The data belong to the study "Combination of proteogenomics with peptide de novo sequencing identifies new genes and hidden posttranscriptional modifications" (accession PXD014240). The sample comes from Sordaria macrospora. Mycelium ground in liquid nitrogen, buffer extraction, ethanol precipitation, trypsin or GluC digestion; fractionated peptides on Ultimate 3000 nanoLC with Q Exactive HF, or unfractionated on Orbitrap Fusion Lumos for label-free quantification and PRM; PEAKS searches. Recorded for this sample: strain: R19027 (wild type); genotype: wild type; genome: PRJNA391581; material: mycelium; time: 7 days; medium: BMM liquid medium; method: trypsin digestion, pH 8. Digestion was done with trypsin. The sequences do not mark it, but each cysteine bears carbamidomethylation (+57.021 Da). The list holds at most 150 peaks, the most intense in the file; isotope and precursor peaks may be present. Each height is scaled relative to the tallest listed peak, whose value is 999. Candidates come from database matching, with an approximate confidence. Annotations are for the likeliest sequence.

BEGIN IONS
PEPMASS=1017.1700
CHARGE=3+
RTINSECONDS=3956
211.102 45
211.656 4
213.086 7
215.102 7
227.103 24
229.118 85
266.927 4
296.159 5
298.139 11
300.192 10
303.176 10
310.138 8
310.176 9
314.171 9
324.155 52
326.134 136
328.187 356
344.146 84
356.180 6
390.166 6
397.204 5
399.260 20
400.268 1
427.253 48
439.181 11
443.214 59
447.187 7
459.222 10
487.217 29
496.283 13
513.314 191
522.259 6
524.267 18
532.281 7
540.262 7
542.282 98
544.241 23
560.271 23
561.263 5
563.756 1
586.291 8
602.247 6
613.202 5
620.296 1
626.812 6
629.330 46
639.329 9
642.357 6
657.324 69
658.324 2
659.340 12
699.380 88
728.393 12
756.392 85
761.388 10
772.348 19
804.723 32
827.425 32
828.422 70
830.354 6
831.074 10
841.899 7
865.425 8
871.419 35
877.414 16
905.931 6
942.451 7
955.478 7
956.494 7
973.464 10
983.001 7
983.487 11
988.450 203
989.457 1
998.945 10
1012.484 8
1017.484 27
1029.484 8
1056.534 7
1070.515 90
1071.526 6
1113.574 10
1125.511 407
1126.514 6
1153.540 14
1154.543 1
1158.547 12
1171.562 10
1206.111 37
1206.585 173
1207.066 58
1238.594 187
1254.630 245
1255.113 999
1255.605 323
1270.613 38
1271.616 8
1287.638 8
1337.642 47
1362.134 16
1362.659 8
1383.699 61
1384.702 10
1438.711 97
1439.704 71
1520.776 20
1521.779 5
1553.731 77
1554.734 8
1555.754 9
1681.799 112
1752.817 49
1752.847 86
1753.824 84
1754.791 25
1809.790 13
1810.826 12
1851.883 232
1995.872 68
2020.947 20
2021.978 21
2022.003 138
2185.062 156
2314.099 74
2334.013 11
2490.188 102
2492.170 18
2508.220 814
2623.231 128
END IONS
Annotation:
2508.220 → y22
1125.511 → y9
328.187 → b3
1851.883 → y16
988.450 → y8
513.314 → y4
1238.594 → y10
2185.062 → y19
2022.003 → y18
326.134 → int(EVD-H2O)
2623.231 → y23
1681.799 → y14
2490.188 → y22-H2O
542.282 → b5
1438.711 → y12
699.380 → y6
1752.847 → y15
229.118 → int(VE)
344.146 → int(EVD)
1553.731 → y13
2314.099 → y20
1439.704 → y12 isotope
828.422 → y7
657.324 → int(PPEYGI)
443.214 → int(VEVD)
324.155 → int(PPE)
427.253 → b4
487.217 → int(PPEY)
227.103 → int(PE)
560.271 → int(PEYGI)
544.241 → int(PPEYG)
399.260 → a4
524.267 → b5-H2O
496.283 → y4-NH3
659.340 → int(PEYGIV)
439.181 → int(DPPE)
300.192 → a3
303.176 → y2
639.329 → b6
310.176 → b3-H2O
1554.734 → y13 isotope
865.425 → b8
310.138 → int(DPP)
447.187 → int(PEYG)
983.001 → y17++
213.086 → int(DP)
215.102 → int(VD)
642.357 → y5
390.166 → int(PEY)
1126.514 → y9 isotope
658.324 → int(PPEYGI) isotope
989.457 → y8 isotope
Assignment: VVEVDPPEYGIVAQDTVIHCEGEPIQR, confident
PTMs: only the fixed ones
Formula: C133H209N35O45S
Calculated monoisotopic mass: 3048.4863 Da
Backbone bonds with an ion: 21 of 26
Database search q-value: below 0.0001
From protein: CDC48 protein (SMACR_00109, A0A8S8ZNS3)
Protein's organism: Sordaria macrospora
Measured neutral mass: 3048.488 Da
Order taken from the database: V1-E3, T16-V17, P24-I25, Q26-R27